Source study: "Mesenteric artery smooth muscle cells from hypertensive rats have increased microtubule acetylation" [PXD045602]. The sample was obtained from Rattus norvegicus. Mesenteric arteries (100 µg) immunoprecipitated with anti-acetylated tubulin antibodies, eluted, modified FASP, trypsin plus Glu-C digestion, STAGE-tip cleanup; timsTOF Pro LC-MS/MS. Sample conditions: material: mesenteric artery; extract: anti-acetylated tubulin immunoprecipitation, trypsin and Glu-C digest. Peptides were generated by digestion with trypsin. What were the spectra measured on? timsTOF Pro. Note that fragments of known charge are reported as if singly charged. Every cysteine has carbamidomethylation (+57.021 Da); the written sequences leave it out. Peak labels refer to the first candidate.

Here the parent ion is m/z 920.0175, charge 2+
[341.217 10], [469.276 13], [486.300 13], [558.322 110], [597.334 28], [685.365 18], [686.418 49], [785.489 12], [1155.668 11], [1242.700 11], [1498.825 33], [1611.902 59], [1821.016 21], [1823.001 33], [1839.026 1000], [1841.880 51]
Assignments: 341.217 b3, 469.276 b4, 558.322 y6, 597.334 b5, 686.418 y7, 785.489 y8, 1155.668 y12, 1242.700 y13, 1498.825 y15, 1611.902 y16, 1839.026 prec
Possible sequences:
1) VQLQQSGAELVKPGASVK: 90%
Molecular formula: C80H139N23O26 | Precursor error: -3.1 ppm | Explained intensity: 91% | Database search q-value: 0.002 | Source protein: Ig-like domain-containing protein (A0ABK0L7M0) | Order not fixed by the main ion series: V1-Q2, G7-L10, P13-K18